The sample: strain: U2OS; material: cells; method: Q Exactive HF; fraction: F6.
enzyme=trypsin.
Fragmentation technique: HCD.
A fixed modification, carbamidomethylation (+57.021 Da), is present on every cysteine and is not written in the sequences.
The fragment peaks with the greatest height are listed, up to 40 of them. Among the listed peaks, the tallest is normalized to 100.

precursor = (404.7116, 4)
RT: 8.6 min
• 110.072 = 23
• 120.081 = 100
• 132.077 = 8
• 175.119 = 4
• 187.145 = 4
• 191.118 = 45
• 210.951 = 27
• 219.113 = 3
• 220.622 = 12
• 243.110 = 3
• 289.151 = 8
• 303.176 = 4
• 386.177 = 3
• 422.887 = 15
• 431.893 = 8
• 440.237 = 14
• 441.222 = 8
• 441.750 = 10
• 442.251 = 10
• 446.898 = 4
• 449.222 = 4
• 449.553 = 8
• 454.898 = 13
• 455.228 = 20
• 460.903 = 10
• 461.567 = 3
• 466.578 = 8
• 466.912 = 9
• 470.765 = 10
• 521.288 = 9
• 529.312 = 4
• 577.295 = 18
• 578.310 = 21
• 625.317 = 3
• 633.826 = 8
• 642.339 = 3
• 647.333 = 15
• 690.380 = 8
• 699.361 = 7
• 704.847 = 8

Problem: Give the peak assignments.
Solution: imm F 120.081 | a2 191.118 | imm H 110.072 | y9²⁺ 578.310 | y4 577.295 | y3 440.237 | y3²⁺ 220.622 | y7²⁺ 470.765 | y8²⁺ 521.288 | y11³⁺+i 466.912 | y4²⁺ 289.151 | y11³⁺ 466.578 | y10-NH3²⁺ 633.826 | y5 690.380 | y11²⁺ 699.361 | y2 303.176 | y1 175.119 | b2 219.113 | y10²⁺ 642.339 | internal NQ 243.110

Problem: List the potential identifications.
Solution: AFNQNTHLIHHQR (very high)